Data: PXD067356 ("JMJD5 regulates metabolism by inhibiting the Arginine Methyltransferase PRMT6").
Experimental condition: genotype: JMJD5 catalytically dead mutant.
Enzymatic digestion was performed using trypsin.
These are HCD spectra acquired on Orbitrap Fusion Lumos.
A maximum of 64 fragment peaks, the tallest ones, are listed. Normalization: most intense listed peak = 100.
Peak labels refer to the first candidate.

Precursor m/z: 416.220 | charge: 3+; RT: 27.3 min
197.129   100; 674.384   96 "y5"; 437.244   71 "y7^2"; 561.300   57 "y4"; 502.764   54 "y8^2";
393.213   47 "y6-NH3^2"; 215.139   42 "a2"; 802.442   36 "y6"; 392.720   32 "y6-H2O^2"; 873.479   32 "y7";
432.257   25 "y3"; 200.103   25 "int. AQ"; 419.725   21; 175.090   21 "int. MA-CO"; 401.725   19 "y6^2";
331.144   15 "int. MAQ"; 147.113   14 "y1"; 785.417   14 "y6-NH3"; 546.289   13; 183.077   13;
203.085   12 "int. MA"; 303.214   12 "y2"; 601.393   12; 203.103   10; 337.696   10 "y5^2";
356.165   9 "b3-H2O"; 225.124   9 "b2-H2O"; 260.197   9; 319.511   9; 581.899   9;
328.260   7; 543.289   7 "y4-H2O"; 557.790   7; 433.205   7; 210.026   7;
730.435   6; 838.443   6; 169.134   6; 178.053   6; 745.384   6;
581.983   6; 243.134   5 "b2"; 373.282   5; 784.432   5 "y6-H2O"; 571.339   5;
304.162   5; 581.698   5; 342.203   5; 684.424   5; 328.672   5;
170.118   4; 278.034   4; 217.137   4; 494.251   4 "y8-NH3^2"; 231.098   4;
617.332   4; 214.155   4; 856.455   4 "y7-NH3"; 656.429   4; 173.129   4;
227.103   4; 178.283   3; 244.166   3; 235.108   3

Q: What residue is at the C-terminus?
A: K (lysine).

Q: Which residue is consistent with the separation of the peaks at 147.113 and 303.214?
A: It works out to 156.101, which fits arginine (R) (residue mass 156.101).

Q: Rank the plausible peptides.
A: EIMAQLEERK (99%)

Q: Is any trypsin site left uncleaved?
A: The chain stayed uncut after R9, which makes 1.

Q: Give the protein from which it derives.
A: Roquin-1 (RC3H1, Q5TC82, Homo sapiens), residues 760 to 769 (not unique: other genes encoding it, 1).

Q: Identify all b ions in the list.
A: b2.

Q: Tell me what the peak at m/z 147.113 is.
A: The peak at m/z 147.113 comes from y1, that is, the last residue (K), charge 1+.